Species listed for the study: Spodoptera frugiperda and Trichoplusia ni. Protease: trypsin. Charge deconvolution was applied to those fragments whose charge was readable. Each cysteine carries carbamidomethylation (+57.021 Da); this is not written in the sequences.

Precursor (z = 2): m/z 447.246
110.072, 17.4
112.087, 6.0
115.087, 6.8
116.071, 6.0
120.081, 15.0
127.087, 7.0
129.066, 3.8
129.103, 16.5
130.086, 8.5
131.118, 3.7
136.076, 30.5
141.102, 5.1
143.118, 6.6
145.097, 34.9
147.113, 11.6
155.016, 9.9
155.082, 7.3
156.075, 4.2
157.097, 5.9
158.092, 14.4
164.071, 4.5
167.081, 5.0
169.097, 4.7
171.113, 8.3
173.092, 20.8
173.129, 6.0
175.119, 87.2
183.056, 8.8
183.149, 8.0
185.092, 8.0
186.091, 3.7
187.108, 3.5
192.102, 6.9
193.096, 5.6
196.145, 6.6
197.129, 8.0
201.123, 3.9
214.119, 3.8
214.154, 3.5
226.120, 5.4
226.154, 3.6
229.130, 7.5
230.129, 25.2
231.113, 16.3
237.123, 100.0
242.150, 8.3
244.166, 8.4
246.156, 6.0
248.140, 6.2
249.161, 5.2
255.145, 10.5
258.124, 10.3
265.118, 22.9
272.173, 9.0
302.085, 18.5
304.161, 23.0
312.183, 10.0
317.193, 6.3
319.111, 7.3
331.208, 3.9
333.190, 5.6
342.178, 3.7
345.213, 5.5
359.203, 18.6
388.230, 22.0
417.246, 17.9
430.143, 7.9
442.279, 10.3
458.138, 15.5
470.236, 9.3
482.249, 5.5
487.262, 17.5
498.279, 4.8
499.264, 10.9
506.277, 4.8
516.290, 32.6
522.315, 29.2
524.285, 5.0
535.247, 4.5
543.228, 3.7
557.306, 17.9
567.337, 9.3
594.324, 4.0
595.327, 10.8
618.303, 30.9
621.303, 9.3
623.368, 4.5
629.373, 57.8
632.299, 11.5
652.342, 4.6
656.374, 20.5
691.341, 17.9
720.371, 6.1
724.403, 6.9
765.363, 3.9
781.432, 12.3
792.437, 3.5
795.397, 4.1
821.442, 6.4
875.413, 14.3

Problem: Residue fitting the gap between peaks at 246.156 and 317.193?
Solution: A residue mass of 71.037, that of alanine (A), matches the observed gap of 71.037.

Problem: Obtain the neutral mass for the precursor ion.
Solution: 892.477 Da. Working: subtract the proton mass 1.00728 from the m/z, then multiply by 2.

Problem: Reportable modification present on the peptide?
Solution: No, nothing to report.

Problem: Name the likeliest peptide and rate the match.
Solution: TYLQAAAR, 99%

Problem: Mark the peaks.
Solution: a2 237.12, y1 175.12, y6 629.37, y5 516.29, imm. Y 136.08, b2 265.12, y4 388.23, y1-NH3 158.09, y5-NH3 499.26, y2-NH3 229.13, y3 317.19, imm. R-NH3 112.09, y2 246.16, int. AAA 214.12, int. QAAA 342.18, y7 792.44

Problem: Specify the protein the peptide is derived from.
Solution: SFRICE_000112 (SFRICE_000112, A0A2H1VZ07, Spodoptera frugiperda), residues 1032 to 1039; it is shared, with other genes numbering 1.